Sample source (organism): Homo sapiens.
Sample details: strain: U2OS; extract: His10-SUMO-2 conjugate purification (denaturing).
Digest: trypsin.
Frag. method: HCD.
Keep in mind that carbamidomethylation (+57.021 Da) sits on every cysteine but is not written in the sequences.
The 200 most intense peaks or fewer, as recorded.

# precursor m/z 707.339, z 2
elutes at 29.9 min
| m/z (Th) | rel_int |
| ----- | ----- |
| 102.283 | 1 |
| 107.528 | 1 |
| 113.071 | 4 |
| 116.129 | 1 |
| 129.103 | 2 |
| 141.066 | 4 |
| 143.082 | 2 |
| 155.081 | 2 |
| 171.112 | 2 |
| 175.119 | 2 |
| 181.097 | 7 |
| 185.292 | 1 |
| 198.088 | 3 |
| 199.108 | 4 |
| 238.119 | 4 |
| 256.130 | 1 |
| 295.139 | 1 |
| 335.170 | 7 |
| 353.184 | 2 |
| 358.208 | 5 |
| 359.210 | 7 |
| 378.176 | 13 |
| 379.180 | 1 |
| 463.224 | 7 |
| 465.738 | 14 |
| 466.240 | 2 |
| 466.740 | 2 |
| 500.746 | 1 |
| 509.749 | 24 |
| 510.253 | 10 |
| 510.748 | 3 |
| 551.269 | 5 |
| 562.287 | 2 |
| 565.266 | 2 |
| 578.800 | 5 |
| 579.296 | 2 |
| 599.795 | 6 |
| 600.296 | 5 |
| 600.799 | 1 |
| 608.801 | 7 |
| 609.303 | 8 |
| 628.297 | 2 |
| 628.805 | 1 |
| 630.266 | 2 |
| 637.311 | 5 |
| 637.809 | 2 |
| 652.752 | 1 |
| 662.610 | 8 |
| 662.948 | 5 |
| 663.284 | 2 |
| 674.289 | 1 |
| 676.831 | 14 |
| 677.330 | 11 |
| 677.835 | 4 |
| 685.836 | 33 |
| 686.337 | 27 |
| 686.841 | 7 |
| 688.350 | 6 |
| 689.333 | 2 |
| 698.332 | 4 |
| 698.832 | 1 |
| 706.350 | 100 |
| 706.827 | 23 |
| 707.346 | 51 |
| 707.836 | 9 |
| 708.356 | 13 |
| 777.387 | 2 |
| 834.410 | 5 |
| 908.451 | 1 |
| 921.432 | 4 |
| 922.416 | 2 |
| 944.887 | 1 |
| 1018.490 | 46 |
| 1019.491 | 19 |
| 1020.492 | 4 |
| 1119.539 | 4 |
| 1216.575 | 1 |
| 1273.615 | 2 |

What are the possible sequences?
[+43.0058]-PGPTPSGTNVGSSGR [high]

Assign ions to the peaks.
1018.490 [y11], 509.749 [y11(2+)], 1019.491 [y11 M+1], 378.176 [b4-18], 510.253 [y11(2+) M+1], 609.303 [y13(2+) M+1], 181.097 [internal PT-18], 608.801 [y13(2+)], 463.224 [y5], 599.795 [y13-18(2+)], 600.296 [y13-18(2+) M+1], 834.410 [y9], 551.269 [y12-18(2+)], 637.311 [y14(2+)], 199.108 [internal PT], 698.332 [prec-18(2+)], 113.071 [a1], 921.432 [y10], 238.119 [internal GPT-18], 141.066 [b1], 1020.492 [y11 M+2], 1119.539 [y12], 198.088 [b2], 171.112 [internal PT-28], 155.081 [internal GP], 1273.615 [y14], 777.387 [y8], 175.119 [y1], 637.809 [y14(2+) M+1], 562.287 [y6], 353.184 [internal GPTP], 628.297 [y14-18(2+)], 1216.575 [y13], 600.799 [y13-18(2+) M+2], 698.832 [prec-18(2+) M+1], 295.139 [b3], 379.180 [b4-18 M+1], 628.805 [y14-18(2+) M+1], 256.130 [internal GPT], 500.746 [y11-18(2+)]

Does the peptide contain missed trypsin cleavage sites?
Zero missed sites.

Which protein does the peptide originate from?
Protein transport protein Sec61 subunit beta (SEC61B, P60468), residues 2 to 16.

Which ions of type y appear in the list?
y1, y5, y6, y8, y9, y10, y11, y12, y13 and y14.

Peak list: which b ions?
b1, b2 and b3.